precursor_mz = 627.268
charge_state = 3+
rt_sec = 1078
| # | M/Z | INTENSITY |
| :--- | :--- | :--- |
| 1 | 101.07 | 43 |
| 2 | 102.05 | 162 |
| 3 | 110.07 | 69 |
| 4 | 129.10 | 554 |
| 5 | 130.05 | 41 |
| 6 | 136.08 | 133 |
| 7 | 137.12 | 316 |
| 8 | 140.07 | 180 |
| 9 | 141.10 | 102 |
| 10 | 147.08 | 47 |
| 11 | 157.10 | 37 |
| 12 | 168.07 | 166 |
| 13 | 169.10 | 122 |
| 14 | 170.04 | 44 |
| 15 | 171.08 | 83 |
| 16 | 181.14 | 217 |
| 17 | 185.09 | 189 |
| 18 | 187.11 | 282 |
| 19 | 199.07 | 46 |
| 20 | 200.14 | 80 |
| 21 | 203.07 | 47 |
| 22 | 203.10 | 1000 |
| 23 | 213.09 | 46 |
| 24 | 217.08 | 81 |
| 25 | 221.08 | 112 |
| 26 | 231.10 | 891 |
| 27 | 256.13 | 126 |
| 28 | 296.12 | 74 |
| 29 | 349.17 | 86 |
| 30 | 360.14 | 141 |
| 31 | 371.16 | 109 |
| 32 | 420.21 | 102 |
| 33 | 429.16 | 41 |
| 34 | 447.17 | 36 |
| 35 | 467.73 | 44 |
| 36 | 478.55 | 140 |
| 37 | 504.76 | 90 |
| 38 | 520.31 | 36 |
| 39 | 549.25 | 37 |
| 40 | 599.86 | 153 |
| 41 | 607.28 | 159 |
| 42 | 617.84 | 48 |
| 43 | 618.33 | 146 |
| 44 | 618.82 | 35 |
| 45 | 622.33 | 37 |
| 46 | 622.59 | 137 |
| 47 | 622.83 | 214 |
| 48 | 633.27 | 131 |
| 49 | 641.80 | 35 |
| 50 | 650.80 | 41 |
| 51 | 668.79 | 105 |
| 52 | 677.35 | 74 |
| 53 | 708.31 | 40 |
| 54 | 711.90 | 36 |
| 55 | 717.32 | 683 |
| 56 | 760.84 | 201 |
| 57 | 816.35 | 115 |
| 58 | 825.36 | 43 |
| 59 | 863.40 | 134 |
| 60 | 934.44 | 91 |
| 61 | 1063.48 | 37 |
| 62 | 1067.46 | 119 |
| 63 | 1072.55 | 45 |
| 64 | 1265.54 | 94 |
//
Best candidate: TEESPASDEAGEKEAKSD, probability 99%
Modified residues: none
Elemental formula: C74H118N20O37
Bonds covered: 13 of 17
Taxon: Homo sapiens
Fragment ions:
imm. E	102.05
internal-PA-CO	141.10
internal-SP-CO	157.10
internal-PA	169.10
internal-SP	185.09
internal-ES-H2O	199.07
internal-AK	200.14
y2-H2O	203.07
a2	203.10
b2-H2O	213.09
internal-ES	217.08
y2	221.08
b2	231.10
internal-SPA	256.13
y3	349.17
b3	360.14
internal-PASD	371.16
y4	420.21
b4-H2O	429.16
b4	447.17
y9 2+	467.73
y5	549.25
y12 2+	633.27
y13 2+	668.79
y6	677.35
y14-H2O 2+	708.31
y14 2+	717.32
y15 2+	760.84
y16-H2O 2+	816.35
y16 2+	825.36
y8	863.40
y9	934.44
y10	1063.48
y12	1265.54

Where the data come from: Sample organism: Homo sapiens. Sample conditions: material: cell lysate; method: SILAC, Q Exactive; silac pair: MCF-10A vs MCF-7. The data were collected using HCD fragmentation.